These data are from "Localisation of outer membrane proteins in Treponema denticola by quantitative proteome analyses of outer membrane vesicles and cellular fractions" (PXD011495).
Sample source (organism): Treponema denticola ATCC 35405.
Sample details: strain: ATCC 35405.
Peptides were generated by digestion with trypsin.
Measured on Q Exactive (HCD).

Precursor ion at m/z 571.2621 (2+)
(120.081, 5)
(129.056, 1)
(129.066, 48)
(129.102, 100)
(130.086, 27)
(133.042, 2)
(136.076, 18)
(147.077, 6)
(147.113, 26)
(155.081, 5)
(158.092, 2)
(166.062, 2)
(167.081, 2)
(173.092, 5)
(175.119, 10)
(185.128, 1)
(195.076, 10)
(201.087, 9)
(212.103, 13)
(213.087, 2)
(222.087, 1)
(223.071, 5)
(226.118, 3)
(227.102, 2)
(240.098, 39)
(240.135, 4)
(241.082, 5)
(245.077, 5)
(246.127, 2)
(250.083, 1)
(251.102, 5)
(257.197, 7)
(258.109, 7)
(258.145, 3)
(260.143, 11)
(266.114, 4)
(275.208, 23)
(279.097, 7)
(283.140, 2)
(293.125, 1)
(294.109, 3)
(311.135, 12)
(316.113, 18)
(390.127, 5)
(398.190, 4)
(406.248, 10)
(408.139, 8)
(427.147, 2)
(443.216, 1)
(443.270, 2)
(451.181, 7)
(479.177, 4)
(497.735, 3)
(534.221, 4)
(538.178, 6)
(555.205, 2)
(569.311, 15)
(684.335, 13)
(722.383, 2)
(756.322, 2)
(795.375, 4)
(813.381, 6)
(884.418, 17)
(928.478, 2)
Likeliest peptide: EQAEDYMKK (prob. 99%)
Mods: none
Molecular formula: C48H76N12O18S
Monoisotopic mass: 1140.5121 Da
Precursor mass error: -2.2 ppm
Bond coverage: 7 of 8
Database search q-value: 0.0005
From protein: Pyruvate-ferredoxin oxidoreductase (TDE_2198, Q73KL9)
Organism: Treponema denticola
Residues whose order the peaks leave open: E1-Q2
Explained peaks: 129.102 -> y1-H2O, 130.086 -> y1-NH3, 136.076 -> Imm-Y, 147.113 -> y1, 240.098 -> b2-H2O, 241.082 -> b2-NH3, 257.197 -> y2-H2O, 258.109 -> b2, 275.208 -> y2, 311.135 -> b3-H2O, 316.113 -> AED internal, 390.127 -> EDY-H2O internal, 398.190 -> y6-H2O^2, 406.248 -> y3, 408.139 -> EDY internal, 479.177 -> AEDY internal, 497.735 -> y8-H2O^2, 555.205 -> b5-H2O, 569.311 -> y4, 684.335 -> y5, 795.375 -> y6-H2O, 813.381 -> y6, 884.418 -> y7